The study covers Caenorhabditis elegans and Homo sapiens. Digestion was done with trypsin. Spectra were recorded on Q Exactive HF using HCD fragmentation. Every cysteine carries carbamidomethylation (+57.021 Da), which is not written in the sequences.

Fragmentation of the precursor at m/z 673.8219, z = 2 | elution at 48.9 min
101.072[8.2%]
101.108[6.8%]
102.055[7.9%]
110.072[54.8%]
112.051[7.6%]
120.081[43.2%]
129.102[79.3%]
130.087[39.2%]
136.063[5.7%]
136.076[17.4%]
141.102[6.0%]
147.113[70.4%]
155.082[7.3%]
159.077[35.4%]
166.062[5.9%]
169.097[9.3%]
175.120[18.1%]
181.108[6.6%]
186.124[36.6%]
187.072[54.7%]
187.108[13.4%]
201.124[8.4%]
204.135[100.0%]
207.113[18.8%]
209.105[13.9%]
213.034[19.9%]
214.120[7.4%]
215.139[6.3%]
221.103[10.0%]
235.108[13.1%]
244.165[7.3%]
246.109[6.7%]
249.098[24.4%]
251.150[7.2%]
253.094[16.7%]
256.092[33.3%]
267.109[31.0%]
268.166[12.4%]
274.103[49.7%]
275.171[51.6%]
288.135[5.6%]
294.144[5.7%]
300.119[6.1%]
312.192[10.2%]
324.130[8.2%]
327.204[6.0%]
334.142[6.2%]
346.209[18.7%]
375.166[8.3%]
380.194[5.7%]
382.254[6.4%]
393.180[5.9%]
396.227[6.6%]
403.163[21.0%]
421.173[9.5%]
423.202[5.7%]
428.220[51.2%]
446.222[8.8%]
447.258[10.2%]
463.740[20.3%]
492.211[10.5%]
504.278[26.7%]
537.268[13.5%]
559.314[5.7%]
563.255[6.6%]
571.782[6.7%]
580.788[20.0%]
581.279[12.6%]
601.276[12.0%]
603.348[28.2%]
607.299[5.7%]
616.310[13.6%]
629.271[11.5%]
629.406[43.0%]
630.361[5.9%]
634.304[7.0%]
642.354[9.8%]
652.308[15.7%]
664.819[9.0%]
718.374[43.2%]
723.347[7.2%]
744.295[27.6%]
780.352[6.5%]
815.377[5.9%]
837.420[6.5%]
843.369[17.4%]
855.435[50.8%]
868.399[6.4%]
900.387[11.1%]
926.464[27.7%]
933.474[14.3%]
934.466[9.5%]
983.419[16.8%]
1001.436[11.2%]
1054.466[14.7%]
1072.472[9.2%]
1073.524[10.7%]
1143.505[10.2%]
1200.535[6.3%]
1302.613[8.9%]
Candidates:
1) DASFAHDVGTAAGK | 0.99
Modifications: none
Elemental formula: C57H87N17O21
Theoretical neutral mass: 1345.6262 Da
Error: +2.2 ppm
Matched intensity: 74%
Backbone bonds with an ion: 13 of 13
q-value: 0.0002
Protein match: V-type proton ATPase 116 kDa subunit a 3 (vha-6, G5EGP4)
Observed mass: 1345.629 Da
Peak annotations: immonium K = 101.108, immonium H = 110.072, immonium F = 120.081, y1-H2O+ = 129.102, y1-NH3+ = 130.087, y1+ = 147.113, a2+ = 159.077, int. AH-CO = 181.108, y2-H2O+ = 186.124, b2+ = 187.072, y2-NH3+ = 187.108, y2+ = 204.135, int. SF-CO = 207.113, int. AH = 209.105, int. SF = 235.108, a3+ = 246.109, int. HD = 253.094, b3-H2O+ = 256.092, b3+ = 274.103, y3+ = 275.171, int. AHD = 324.130, y4+ = 346.209, a4+ = 393.180, b4-H2O+ = 403.163, b4+ = 421.173, int. AHDV = 423.202, y9++ = 428.220, y5+ = 447.258, y10++ = 463.740, b5+ = 492.211, y6+ = 504.278, y11++ = 537.268, b12-H2O++ = 563.255, y12-H2O++ = 571.782, y12++ = 580.788, a6+ = 601.276, y7+ = 603.348, y13-H2O++ = 607.299, y13++ = 616.310, b6+ = 629.271, p-H2O++ = 664.819, y8+ = 718.374, b7+ = 744.295, y9-H2O+ = 837.420, b8+ = 843.369, y9+ = 855.435, b9+ = 900.387, y10+ = 926.464, b10-H2O+ = 983.419, b10+ = 1001.436, b11-H2O+ = 1054.466, b11+ = 1072.472, b12+ = 1143.505, b13+ = 1200.535